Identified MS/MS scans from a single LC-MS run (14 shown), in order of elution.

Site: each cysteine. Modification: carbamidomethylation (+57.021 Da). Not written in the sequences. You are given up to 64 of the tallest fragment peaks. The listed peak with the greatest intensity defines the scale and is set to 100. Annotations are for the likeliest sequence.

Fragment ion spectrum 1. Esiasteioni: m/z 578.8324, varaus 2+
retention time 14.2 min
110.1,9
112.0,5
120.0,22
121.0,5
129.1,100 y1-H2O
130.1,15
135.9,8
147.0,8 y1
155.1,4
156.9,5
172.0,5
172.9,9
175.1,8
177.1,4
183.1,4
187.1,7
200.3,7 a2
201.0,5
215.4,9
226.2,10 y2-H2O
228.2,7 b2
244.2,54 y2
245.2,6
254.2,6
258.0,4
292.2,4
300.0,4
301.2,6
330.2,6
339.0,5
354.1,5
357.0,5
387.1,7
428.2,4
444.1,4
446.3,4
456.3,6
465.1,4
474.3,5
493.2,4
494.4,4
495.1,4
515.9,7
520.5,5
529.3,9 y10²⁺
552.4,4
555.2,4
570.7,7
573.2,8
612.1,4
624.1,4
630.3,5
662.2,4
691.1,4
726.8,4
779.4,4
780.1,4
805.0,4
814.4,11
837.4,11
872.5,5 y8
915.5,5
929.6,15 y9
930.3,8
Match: VKGDVDVSLPK - 0.90
From protein: Neuroblast differentiation-associated protein AHNAK (AHNAK, Q09666)

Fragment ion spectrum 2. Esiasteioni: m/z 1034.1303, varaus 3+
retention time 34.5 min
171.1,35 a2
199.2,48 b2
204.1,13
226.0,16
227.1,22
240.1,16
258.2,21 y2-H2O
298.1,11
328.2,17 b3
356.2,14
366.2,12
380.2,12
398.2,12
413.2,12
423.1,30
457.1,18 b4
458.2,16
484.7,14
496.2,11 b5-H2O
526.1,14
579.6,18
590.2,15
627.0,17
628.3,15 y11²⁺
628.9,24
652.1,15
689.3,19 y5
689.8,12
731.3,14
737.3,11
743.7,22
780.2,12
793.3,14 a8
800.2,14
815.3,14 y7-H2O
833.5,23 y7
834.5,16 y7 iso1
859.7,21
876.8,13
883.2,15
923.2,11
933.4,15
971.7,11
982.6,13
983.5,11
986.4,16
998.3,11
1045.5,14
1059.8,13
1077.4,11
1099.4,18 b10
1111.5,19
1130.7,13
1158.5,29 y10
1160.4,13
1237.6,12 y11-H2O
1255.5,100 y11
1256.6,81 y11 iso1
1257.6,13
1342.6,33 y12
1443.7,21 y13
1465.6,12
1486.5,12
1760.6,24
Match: TPEEGGYSYDISEKTTSPPEVSGYSYEK - 0.90
From protein: Microtubule-associated protein 1B (MAP1B, P46821)

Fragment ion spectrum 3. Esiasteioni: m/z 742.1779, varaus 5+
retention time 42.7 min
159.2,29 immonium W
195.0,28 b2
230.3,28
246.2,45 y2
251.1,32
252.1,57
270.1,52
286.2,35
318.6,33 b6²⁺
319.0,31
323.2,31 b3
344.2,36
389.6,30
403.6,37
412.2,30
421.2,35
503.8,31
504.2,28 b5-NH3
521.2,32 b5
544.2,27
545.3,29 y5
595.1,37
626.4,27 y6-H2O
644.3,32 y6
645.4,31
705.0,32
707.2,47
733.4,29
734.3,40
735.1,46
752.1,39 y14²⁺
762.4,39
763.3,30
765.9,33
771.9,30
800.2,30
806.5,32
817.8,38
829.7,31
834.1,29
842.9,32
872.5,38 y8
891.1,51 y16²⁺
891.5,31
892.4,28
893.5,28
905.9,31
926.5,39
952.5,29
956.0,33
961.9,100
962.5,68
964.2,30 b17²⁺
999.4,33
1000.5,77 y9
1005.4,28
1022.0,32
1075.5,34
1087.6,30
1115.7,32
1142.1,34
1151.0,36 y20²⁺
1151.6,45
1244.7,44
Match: HGKPTDSTPATWKQEYVDYSESAKKEVVAEVVK - 0.90
From protein: H/ACA ribonucleoprotein complex subunit DKC1 (DKC1, O60832)

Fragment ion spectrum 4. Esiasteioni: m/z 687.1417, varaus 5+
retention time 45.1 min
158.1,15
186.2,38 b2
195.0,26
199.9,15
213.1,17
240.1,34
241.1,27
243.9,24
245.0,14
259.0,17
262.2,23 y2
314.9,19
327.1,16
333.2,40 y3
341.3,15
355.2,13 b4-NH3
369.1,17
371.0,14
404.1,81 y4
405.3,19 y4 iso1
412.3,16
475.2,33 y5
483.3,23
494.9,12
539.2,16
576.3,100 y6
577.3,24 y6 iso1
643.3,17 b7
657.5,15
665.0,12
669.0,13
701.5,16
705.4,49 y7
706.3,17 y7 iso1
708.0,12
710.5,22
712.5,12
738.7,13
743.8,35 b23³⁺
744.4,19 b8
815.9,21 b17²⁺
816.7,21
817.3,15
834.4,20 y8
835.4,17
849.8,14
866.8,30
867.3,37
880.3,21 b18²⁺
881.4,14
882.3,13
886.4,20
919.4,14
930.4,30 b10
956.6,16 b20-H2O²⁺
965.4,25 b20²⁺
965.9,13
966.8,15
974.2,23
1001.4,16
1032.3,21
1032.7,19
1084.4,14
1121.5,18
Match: GKEGSALTEGAKEEGGEEVAKAVLEQEETAAASR - 0.99
From protein: Band 4.1-like protein 3 (EPB41L3, Q9Y2J2)

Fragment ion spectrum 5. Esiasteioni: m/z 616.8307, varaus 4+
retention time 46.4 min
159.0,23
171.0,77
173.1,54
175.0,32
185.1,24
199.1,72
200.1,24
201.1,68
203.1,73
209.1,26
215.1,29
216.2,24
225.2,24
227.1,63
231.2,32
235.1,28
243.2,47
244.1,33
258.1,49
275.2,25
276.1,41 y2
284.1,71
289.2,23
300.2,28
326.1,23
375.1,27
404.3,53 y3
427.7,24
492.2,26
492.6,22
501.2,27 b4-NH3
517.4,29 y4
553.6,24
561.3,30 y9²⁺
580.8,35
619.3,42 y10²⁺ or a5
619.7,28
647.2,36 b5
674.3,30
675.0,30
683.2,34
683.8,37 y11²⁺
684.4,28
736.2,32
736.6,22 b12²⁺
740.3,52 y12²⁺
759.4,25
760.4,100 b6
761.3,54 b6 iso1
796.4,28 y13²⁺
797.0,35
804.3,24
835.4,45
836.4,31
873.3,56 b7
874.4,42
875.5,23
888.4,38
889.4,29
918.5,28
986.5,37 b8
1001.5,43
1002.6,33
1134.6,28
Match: KMEEEILLLEDQNSKFIKEK - 0.99
From protein: Myosin-10 (MYH10, P35580)

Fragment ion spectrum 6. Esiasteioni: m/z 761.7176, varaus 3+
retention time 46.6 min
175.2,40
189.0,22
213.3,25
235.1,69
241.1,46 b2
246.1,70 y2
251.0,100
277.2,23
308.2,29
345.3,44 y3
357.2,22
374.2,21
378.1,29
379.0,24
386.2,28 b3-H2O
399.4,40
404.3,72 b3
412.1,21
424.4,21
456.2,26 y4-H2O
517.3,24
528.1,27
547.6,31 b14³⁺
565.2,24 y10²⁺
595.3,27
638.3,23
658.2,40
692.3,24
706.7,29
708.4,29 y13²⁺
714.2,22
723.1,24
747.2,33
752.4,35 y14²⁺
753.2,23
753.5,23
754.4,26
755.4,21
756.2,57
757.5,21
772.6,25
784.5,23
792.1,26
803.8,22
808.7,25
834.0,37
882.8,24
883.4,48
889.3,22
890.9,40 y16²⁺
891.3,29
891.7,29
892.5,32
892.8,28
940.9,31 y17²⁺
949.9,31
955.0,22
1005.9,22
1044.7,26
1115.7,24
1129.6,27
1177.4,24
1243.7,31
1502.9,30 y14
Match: [Gln->pyro-Glu]-QEYVDYSESAKKEVVAEVVK - 0.90
From protein: H/ACA ribonucleoprotein complex subunit DKC1 (DKC1, O60832)

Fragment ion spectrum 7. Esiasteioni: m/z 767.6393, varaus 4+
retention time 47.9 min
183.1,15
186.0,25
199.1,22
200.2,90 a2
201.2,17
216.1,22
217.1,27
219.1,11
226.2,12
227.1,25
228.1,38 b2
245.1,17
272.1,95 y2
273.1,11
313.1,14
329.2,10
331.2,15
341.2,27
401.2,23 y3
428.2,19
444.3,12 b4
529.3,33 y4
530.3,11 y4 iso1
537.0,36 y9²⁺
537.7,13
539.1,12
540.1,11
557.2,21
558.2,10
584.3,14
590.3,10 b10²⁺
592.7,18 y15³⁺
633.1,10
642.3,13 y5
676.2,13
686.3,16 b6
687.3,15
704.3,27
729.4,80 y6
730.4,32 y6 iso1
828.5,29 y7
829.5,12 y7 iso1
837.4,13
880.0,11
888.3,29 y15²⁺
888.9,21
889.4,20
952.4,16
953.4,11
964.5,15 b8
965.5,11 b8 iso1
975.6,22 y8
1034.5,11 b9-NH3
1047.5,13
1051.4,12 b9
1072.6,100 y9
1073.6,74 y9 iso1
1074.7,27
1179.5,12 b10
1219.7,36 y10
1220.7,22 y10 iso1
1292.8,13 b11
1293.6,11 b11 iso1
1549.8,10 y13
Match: NLDTKNYDSKIPENSEFPFVSLKEPR - 0.99
From protein: Lysine-specific demethylase RSBN1L (RSBN1L, Q6PCB5)

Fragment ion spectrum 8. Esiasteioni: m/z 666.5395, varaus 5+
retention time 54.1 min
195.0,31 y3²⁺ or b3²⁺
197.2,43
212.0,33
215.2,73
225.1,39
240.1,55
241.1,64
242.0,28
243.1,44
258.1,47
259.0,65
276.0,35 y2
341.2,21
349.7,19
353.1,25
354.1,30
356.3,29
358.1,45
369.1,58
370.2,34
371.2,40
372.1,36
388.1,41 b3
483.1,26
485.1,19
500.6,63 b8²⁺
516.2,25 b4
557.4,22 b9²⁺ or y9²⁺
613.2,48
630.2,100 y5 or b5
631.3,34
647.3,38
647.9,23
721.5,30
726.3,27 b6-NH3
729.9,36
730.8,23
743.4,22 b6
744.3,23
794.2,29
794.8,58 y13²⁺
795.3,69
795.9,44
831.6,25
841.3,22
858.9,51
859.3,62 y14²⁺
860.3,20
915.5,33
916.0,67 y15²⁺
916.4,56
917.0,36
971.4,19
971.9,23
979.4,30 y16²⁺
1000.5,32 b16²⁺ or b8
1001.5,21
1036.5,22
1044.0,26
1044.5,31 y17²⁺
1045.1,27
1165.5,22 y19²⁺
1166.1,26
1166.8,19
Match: KMQQNIQELEEQLEEEESARQKLQLEK - 0.99
From protein: Myosin-9 (MYH9, P35579)

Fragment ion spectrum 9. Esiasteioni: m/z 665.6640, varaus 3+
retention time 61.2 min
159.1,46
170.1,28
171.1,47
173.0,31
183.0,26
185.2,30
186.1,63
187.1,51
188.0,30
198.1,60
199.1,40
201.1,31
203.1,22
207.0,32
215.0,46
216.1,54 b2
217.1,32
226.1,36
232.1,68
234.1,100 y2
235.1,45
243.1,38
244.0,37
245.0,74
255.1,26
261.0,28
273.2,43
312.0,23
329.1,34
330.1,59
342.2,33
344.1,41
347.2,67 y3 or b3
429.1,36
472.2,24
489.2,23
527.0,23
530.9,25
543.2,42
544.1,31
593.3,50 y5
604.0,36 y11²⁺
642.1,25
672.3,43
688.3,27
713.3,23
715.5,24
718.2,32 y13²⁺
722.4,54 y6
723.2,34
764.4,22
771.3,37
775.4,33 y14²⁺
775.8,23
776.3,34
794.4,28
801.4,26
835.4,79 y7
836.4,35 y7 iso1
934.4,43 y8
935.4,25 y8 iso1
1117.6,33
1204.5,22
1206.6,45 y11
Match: QSMVDEVSGKVLEMDISK - 0.99
From protein: Serine protease FAM111B (FAM111B, Q6SJ93)

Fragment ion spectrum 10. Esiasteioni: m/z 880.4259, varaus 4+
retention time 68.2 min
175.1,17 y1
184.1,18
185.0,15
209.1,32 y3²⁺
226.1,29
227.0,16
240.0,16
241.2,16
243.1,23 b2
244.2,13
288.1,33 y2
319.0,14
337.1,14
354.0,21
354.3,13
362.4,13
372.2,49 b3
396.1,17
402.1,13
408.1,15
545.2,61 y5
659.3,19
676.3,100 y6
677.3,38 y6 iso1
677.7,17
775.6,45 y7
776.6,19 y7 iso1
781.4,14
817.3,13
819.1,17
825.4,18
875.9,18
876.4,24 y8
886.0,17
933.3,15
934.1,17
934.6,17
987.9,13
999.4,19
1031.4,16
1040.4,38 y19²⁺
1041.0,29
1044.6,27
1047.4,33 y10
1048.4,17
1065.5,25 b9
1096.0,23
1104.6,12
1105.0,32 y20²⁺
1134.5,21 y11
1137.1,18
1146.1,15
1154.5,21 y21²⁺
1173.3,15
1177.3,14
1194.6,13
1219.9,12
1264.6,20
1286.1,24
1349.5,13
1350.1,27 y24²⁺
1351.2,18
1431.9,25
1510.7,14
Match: NKEQGTYEDFVEGLRVFDKESNGTVMGAELR - 0.99
From protein: Myosin light chain 4 (MYL4, P12829)

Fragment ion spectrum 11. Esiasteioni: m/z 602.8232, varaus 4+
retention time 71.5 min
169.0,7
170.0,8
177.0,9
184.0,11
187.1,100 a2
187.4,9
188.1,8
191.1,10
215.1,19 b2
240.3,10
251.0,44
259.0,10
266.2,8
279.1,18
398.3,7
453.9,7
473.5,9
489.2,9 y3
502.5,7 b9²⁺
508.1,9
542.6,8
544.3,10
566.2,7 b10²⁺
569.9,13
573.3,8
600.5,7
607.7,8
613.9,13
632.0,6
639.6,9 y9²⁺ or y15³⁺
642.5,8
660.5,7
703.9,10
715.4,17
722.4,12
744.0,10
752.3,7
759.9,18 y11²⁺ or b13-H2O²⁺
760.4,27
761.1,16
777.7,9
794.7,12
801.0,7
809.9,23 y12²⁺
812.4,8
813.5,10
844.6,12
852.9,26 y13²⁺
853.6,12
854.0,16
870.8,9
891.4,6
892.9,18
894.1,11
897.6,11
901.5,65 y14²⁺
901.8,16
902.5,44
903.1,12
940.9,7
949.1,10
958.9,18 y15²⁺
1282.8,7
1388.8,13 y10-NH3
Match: TIDYNPSVIKYLENRIWQR - 0.90
From protein: pre-mRNA 3' end processing protein WDR33 (WDR33, Q9C0J8)

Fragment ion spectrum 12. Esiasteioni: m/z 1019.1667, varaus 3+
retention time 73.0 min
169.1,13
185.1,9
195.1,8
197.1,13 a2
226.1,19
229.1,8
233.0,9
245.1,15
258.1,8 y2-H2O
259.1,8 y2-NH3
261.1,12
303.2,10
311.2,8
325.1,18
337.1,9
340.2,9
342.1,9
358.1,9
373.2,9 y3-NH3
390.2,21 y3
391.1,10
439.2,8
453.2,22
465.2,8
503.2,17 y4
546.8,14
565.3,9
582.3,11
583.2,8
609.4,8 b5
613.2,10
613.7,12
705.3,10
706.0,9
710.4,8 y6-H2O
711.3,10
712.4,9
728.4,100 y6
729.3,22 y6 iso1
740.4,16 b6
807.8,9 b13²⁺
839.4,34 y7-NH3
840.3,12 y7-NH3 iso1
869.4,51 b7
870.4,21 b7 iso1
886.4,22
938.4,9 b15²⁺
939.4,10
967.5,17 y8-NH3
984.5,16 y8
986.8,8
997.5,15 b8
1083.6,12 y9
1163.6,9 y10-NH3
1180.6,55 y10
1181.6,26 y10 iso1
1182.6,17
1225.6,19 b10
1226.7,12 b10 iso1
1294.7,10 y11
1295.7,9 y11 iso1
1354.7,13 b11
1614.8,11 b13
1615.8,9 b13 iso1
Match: [Gln->pyro-Glu]-QIIRDMEKLDEMEFNPVQQPQLNEK - 0.99
From protein: WW domain-binding protein 11 (WBP11, Q9Y2W2)

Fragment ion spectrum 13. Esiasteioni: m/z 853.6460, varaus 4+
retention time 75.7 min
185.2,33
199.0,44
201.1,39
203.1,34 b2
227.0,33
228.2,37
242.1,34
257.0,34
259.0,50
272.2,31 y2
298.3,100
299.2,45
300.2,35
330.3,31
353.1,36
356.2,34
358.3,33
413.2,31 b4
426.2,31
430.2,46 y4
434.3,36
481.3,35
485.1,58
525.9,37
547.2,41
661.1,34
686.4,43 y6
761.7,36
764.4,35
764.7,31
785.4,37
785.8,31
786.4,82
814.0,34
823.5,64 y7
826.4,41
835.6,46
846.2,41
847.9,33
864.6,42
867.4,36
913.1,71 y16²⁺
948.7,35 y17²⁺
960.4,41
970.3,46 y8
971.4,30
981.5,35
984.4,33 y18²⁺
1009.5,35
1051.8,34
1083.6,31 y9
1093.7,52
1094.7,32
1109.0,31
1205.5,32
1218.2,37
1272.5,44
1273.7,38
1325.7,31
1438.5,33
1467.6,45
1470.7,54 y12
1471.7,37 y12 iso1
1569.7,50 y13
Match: TTIPEEEEEEEEAAGVVVEEELFHQQGTPR - 0.90
From protein: Lamin-B1 (LMNB1, P20700)

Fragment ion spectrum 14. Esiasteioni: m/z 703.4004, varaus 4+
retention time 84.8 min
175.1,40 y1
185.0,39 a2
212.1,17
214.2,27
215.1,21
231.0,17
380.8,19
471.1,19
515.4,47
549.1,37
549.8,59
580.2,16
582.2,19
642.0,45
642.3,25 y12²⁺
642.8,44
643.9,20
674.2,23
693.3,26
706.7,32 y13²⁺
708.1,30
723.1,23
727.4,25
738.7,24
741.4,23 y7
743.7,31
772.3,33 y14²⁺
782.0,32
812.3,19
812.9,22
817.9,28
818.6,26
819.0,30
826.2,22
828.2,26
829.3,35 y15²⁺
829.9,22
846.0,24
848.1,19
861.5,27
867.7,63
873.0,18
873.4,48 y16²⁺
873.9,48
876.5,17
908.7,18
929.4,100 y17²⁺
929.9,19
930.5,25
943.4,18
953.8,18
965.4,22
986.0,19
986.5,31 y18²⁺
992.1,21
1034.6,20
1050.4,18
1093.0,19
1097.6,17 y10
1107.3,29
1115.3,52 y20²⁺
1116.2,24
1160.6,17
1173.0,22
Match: VLKQLEELLSDMKADVTRLPATIAR - 0.99
From protein: Chromodomain-helicase-DNA-binding protein 4 (CHD4, Q14839)

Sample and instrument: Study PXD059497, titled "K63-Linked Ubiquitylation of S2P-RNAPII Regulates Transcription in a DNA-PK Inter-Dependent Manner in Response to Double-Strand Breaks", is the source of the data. Derived from Homo sapiens. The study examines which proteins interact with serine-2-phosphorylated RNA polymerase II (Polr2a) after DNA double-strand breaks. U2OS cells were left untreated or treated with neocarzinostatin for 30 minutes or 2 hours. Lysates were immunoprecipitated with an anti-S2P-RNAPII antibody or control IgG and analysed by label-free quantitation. Conditions of this sample: strain: U2OS; material: cell lysate immunoprecipitate; treatment: neocarzinostatin; time: 2 h; antibody: control IgG; extract: immunoprecipitation, on-bead digestion. Proteolysis: trypsin. Instrument used: Orbitrap Fusion Lumos. Fragmentation used: HCD. Fragment tolerance: 0.5 m/z.